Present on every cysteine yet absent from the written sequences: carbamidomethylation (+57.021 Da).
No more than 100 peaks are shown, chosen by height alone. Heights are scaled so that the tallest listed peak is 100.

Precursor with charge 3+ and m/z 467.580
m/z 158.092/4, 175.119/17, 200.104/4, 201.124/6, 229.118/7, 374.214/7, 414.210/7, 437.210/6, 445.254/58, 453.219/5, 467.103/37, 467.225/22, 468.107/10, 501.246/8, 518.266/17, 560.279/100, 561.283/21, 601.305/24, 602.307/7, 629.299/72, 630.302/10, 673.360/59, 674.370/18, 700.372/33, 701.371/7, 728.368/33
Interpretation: GRAESQVLDAQAR [confident, 99%]
PTMs: none; Formula: C56H97N21O21; Theoretical neutral mass: 1399.7168 Da; Observed mass: 1399.718 Da; Order not fixed by the main ion series: G1-E4, Q11-A12
Fragment assignments:
175.119 y1
374.214 y3
445.254 y4
560.279 y5
673.360 y6
414.210 b4
501.246 b5
629.299 b6
728.368 b7
158.092 y1-17
601.305 a6
700.372 a7
200.104 int(AQ)
201.124 int(LD-28)
229.118 int(LD)
561.283 y5 isotope
602.307 a6 isotope
630.302 b6 isotope
701.371 a7 isotope

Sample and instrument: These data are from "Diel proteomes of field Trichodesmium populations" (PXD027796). Sample conditions: organism: Trichodesmium; material: colonies of mixed morphology; setting: open ocean surface, subtropical Atlantic; extract: SDS protein extract, tryptic digest. Protein cleavage by trypsin. Instrument of acquisition: Q Exactive HF.